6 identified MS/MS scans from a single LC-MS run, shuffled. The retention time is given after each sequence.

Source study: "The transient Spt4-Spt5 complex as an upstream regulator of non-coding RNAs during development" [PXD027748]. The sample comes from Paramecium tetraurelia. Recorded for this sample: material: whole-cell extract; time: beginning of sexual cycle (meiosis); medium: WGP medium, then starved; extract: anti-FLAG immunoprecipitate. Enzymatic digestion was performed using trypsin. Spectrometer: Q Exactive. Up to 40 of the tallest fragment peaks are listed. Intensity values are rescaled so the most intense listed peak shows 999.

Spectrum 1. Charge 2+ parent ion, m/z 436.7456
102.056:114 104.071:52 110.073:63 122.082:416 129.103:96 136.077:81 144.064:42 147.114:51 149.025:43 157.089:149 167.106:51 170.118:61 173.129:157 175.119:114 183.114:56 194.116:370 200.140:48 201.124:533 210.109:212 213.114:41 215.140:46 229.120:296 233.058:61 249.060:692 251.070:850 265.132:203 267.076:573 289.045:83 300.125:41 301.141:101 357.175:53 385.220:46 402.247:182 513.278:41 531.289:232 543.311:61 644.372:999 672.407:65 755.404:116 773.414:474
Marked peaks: 175.119: y1 +R, 402.247: y3 +NI, 531.289: y4 +E, 644.372: y5 +L, 773.414: y6 +E, 229.120: b2 +VE, 385.220: y3-NH3, 513.278: y4-H2O, 755.404: y6-H2O, 201.124: a2, 357.175: internal-LEN, 102.056: immonium E
Rank 1: VELENIR
Confidence: secure
Next best: n/a
Recorded at 49.8 min

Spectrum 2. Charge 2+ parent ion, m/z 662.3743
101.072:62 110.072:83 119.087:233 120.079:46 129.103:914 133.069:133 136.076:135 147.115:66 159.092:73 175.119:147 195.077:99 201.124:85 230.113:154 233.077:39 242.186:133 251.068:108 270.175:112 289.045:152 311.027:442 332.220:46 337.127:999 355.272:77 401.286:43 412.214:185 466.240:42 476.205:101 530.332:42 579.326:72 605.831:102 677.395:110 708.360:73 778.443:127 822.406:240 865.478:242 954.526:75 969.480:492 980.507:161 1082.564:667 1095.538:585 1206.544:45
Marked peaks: 175.119: y1 +R, 466.240: y3 +YQ, 579.326: y4 +I, 708.360: y5 +E, 822.406: y6 +N, 969.480: y7 +F, 1082.564: y8 +L, 605.831: y9²⁺ +K, 242.186: b2 +LK, 355.272: b3 +L, 101.072: immonium Q, 120.079: immonium F, 136.076: immonium Y
Rank 1: LKLFNEIYQR
Confidence: secure
Next best: n/a
Recorded at 83.0 min

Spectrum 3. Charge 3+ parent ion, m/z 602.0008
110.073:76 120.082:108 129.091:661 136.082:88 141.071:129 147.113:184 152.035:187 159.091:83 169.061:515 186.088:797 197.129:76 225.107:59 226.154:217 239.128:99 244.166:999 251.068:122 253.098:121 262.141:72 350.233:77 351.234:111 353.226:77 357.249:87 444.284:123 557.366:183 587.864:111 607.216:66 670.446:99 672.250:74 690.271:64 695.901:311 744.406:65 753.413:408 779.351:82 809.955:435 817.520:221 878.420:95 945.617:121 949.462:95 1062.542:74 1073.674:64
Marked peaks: 147.113: y1 +K, 244.166: y2 +P, 357.249: y3 +L, 444.284: y4 +S, 557.366: y5 +L, 670.446: y6 +I, 817.520: y7 +F, 945.617: y8 +K, 1073.674: y9 +Q, 587.864: y10²⁺ +T, 695.901: y12²⁺ +SE, 753.413: y13²⁺ +D, 809.955: y14²⁺ +L, 186.088: b2 +GQ, 226.154: y2-H2O, 744.406: y13-H2O²⁺, 169.061: b2-NH3, 120.082: immonium F
Rank 1: GQLDSETQKFILSLPK
Confidence: secure
Next best: n/a
Recorded at 104.6 min

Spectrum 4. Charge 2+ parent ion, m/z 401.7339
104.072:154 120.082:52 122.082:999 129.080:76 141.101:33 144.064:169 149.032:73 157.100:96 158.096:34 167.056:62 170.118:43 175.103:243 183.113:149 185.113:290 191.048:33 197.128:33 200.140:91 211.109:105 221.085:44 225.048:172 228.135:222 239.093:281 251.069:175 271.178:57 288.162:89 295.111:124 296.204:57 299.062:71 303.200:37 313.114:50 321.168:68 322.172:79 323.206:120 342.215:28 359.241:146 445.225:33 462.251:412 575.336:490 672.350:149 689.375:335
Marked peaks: 359.241: y3 +ALR, 462.251: y4 +C, 575.336: y5 +I, 689.375: y6 +N, 228.135: b2 +LN, 271.178: y2-NH3, 342.215: y3-NH3, 445.225: y4-NH3, 672.350: y6-NH3, 211.109: b2-NH3, 323.206: b3-H2O, 200.140: a2
Rank 1: LNICALR
Confidence: probable
Next best: n/a
Recorded at 71.8 min

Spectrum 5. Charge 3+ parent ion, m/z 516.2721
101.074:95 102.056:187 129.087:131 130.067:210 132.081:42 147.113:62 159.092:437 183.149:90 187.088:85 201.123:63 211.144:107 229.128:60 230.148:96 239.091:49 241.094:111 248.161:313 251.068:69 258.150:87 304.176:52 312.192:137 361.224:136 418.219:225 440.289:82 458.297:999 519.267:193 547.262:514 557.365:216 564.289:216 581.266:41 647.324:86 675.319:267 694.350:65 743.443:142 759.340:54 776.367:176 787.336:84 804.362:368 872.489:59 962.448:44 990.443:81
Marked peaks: 147.113: y1 +K, 248.161: y2 +T, 458.297: y4 +PL, 557.365: y5 +V, 743.443: y6 +W, 872.489: y7 +E, 304.176: b2 +RF, 418.219: b4 +GG, 547.262: b5 +E, 675.319: b6 +Q, 804.362: b7 +E, 990.443: b8 +W, 230.148: y2-H2O, 440.289: y4-H2O, 787.336: b7-NH3, 519.267: a5, 647.324: a6, 776.367: a7, 962.448: a8, 183.149: internal-PL-CO, 211.144: internal-PL, 312.192: internal-PLT, 102.056: immonium E, 159.092: immonium W
Rank 1: RFGGEQEWVPLTK
Confidence: secure
Next best: n/a
Recorded at 76.3 min

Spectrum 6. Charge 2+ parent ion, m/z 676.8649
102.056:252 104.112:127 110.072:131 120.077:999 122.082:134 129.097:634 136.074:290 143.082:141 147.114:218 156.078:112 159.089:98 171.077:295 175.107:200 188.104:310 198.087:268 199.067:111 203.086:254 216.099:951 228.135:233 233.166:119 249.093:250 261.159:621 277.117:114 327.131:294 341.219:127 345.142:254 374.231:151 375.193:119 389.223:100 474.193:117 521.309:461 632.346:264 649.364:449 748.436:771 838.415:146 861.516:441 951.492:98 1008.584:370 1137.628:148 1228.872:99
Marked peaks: 147.114: y1 +K, 261.159: y2 +N, 521.309: y4 +FL, 649.364: y5 +Q, 748.436: y6 +V, 861.516: y7 +L, 1008.584: y8 +F, 1137.628: y9 +E, 216.099: b2 +NT, 345.142: b3 +E, 632.346: y5-NH3, 198.087: b2-H2O, 327.131: b3-H2O, 474.193: b4-H2O, 188.104: a2, 228.135: internal-VQ, 277.117: internal-EF, 341.219: internal-LVQ, 102.056: immonium E
Rank 1: NTEFLVQFLNK
Confidence: secure
Next best: n/a
Recorded at 111.9 min